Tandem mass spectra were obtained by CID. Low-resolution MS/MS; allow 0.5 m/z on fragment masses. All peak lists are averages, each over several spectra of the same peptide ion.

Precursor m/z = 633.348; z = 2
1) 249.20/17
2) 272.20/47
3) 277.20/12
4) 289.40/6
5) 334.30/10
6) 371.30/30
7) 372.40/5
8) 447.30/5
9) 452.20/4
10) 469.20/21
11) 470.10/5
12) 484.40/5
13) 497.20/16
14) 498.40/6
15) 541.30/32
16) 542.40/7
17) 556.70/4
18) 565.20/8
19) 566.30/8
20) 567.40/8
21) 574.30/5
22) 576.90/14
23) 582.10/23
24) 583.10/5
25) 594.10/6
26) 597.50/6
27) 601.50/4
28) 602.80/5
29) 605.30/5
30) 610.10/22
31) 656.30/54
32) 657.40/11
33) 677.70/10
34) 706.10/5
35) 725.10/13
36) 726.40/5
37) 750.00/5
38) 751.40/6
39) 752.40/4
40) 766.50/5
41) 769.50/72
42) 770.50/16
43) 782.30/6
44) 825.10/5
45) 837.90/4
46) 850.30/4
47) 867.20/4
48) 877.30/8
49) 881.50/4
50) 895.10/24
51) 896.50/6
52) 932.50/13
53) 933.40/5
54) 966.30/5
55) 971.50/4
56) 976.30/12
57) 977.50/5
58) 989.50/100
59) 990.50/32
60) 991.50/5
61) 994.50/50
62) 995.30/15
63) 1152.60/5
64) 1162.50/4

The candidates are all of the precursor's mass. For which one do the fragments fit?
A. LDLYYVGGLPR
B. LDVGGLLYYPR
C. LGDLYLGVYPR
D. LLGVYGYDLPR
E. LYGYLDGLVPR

It's E: LYGYLDGLVPR.

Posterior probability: 99%
Assignments: a2 = 249.20 | y2 = 272.20 | b2 = 277.20 | b3 = 334.30 | y3 = 371.30 | y3+i = 372.40 | a4 = 469.20 | y4 = 484.40 | b4 = 497.20 | b4+i = 498.40 | y5 = 541.30 | y5+i = 542.40 | y10(2+) = 576.90 | b5 = 610.10 | y6 = 656.30 | y6+i = 657.40 | b6 = 725.10 | y7-H2O = 751.40 | y7 = 769.50 | y7+i = 770.50 | b7 = 782.30 | b8-H2O = 877.30 | y8 = 932.50 | y8+i = 933.40 | y9-H2O = 971.50 | b9-H2O = 976.30 | y9 = 989.50 | y9+i = 990.50 | b9 = 994.50 | y10 = 1152.60